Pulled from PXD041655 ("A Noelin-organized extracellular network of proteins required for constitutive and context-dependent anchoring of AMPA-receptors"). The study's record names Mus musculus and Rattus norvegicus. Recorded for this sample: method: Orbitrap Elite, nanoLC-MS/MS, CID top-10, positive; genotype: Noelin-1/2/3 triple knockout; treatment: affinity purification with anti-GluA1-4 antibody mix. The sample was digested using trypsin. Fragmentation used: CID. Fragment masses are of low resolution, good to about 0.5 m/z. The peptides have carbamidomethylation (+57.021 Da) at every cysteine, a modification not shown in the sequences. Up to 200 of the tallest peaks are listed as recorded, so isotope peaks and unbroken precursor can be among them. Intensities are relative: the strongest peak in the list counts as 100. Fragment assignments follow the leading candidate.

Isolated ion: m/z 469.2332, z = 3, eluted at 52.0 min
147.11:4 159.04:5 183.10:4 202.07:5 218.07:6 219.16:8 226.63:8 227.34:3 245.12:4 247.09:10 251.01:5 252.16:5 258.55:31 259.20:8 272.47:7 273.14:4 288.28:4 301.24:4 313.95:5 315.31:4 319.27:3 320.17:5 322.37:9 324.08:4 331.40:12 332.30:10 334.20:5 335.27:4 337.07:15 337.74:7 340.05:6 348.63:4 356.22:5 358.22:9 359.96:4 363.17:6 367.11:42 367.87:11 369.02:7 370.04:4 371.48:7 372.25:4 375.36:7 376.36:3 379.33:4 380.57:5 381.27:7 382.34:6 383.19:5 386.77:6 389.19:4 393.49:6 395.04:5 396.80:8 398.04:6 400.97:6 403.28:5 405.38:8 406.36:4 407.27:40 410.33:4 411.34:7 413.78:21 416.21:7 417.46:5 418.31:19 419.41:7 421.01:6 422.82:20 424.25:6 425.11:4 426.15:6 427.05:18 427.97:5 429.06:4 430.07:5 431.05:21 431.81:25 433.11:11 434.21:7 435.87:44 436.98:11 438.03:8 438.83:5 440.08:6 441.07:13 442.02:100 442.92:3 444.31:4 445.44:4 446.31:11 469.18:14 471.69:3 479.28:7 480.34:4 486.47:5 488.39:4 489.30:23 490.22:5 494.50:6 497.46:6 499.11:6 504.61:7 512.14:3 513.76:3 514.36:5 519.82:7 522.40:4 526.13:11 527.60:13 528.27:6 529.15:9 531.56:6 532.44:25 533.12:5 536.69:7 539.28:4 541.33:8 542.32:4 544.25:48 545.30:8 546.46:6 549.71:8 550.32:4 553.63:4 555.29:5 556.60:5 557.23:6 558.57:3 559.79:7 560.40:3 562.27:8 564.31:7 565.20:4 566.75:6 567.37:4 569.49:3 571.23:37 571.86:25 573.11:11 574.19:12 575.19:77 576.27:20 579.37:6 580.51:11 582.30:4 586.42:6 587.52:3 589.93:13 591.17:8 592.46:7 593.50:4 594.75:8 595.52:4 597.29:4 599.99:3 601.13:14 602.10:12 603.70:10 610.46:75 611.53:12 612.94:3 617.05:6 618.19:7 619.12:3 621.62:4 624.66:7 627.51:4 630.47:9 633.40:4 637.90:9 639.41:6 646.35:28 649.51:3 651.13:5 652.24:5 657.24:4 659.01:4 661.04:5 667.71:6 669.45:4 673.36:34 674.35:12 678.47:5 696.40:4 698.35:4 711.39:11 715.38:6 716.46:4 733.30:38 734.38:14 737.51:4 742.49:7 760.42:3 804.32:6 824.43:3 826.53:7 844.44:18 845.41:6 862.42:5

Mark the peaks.
147.11 is y1+, 219.16 is a2+, 247.09 is b2+, 337.07 is b6++, 367.11 is y7++, 407.27 is b8-H2O++, 431.05 is b4+, 431.81 is y8++, 446.31 is y4+, 526.13 is b5-H2O+, 544.25 is b5+, 545.30 is b5+ 13C, 575.19 is y5+, 576.27 is y5+ 13C, 580.51 is y11++, 646.35 is y6+, 673.36 is b6+, 674.35 is b6+ 13C, 733.30 is y7+, 734.38 is y7+ 13C, 862.42 is y8+

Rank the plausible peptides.
  M(ox)VSPIESAEDLAK | confident

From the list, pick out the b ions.
b2, b4, b5 and b6.